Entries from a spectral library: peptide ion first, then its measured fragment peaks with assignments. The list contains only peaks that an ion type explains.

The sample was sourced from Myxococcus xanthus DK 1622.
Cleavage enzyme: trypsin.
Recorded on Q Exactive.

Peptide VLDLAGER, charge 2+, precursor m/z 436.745
72.082 999 immonium V
84.045 152 immonium E-H2O
86.097 947 immonium L/I
88.040 20 immonium D
101.072 44 internal-AG-CO
102.055 58 immonium E
112.087 23 immonium R-NH3
129.066 32 internal-AG
157.134 28 internal-LA-CO
158.093 27 y1-NH3
175.119 174 y1
185.130 19 internal-LA
185.165 596 a2
201.124 131 internal-LD-CO
213.160 154 b2
229.117 64 internal-LD
300.158 20 internal-DLA
328.186 94 b3
344.155 38 y3-NH3
361.183 87 y3
415.197 28 y4-NH3
432.220 148 y4
545.305 206 y5
660.331 550 y6
773.414 108 y7
How sure: 0.99

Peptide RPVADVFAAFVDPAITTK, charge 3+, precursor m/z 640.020
147.113 97 y1
159.076 99 internal-AD-CO
169.097 160 internal-PA
185.129 60 internal-AI
187.071 323 internal-AD
191.118 170 internal-FA-CO
197.128 59 internal-PV
219.113 120 internal-FA
219.149 157 internal-VF-CO
247.144 68 internal-VF
248.162 63 y2
282.181 137 internal-PAI
284.124 139 internal-DPA
315.695 78 y6++
349.208 339 y3
362.170 57 internal-DVF
393.219 162 b7++
397.207 62 internal-DPAI
428.737 268 b8++
462.292 85 y4
464.256 90 b9++
496.277 91 y9++
539.293 343 b5
630.382 999 y6
638.362 689 b6
745.407 474 y7
757.433 88 a7
785.429 565 b7
828.472 147 a8
844.478 330 y8
856.468 402 b8
899.510 168 a9
927.505 670 b9
991.545 190 y9
1046.577 66 a10
1062.583 110 y10
1074.572 188 b10
1133.622 73 y11
How sure: 0.99